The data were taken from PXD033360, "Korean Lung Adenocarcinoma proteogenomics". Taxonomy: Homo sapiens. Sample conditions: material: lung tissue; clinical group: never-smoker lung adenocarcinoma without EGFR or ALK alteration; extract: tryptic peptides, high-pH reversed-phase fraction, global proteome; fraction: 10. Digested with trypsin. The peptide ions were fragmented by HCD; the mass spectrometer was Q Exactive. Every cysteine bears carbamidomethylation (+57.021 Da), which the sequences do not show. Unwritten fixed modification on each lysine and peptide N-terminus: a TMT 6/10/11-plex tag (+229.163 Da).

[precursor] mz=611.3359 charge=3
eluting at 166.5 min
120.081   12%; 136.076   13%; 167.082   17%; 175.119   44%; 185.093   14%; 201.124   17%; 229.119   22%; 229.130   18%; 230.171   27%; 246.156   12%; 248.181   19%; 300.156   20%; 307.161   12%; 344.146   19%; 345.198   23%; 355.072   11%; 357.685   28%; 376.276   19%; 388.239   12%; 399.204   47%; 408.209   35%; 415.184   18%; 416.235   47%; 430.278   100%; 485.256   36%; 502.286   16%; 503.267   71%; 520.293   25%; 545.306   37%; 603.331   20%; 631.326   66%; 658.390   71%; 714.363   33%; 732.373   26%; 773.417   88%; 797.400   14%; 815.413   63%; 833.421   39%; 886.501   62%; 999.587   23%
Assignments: 430.278 y4 | 773.417 y7 | 658.390 y6 | 503.267 b3 | 631.326 b4 | 815.413 b6-H2O | 886.501 y8 | 416.235 b2 | 175.119 y1 | 833.421 b6 | 545.306 y5 | 485.256 b3-H2O | 714.363 b5-H2O | 230.171 whole tag | 732.373 b5 | 999.587 y9 | 345.198 b1 | 229.119 internal LD | 300.156 internal LDA | 603.331 a4 | 344.146 internal DLD | 229.130 y2-NH3 | 415.184 internal DLDA | 201.124 internal LD-CO | 388.239 a2 | 246.156 y2
Best hit: DASQTTLLDLDALAR - 99%
Elemental formula: C75[13C]4H135N20[15N]O28
Precursor error: -1.7 ppm
Bonds covered: 13 of 14
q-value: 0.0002
Organism: Homo sapiens
Precursor neutral mass: 1830.986 Da